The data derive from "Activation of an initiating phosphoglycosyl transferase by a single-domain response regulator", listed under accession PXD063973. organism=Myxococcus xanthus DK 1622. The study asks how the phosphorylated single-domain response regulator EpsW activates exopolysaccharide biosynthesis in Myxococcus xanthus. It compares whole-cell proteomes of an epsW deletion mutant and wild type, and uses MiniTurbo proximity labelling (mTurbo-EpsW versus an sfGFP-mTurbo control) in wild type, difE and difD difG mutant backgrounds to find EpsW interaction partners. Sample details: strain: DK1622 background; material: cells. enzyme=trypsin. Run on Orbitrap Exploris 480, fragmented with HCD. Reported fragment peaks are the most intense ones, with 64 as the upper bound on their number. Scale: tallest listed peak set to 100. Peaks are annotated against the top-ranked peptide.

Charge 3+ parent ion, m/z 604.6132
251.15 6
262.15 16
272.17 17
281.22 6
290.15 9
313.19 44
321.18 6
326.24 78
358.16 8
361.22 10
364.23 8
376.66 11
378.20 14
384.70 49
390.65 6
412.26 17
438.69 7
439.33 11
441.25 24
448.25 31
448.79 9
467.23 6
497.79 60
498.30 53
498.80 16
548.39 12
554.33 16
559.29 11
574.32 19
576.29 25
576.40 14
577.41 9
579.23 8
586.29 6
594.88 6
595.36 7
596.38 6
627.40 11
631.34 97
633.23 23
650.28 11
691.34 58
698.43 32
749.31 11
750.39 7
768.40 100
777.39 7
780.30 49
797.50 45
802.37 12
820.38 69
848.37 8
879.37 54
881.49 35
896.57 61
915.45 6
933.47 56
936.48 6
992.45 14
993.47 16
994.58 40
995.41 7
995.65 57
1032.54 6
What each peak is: y2+ (262.15); y3+ (361.22); b6++ (390.65); y4+ (448.25); y8++ (467.23); y5-NH3+ (559.29); b5+ (633.23); y6+ (691.34); b6+ (780.30); y7-H2O+ (802.37); y7+ (820.38); b7+ (879.37); y8-H2O+ (915.45); y8+ (933.47); b8+ (992.45); y9+ (1032.54)
Candidate peptides:
1. NKDC(+57.02)DFVLEDQSVSR (prob. 0.99)
Modified residues: carbamidomethylation on C4
Chemical formula: C74H118N22O29S
Calculated monoisotopic mass: 1810.8156 Da
Cleavages seen: 8 of 14
Observed mass: 1810.818 Da
Stretches of unproven order: N1-D5, D10-Q11, S14-R15
Probably mixed in: VILLHGPVGSSK, charge 2, m/z 603.86; its peaks: y3+ (321.18); b3+ (326.24); y4+ (378.20); b4+ (439.33); y6+ (574.32); y7+ (631.34); y8+ (768.40); y10+ (994.58)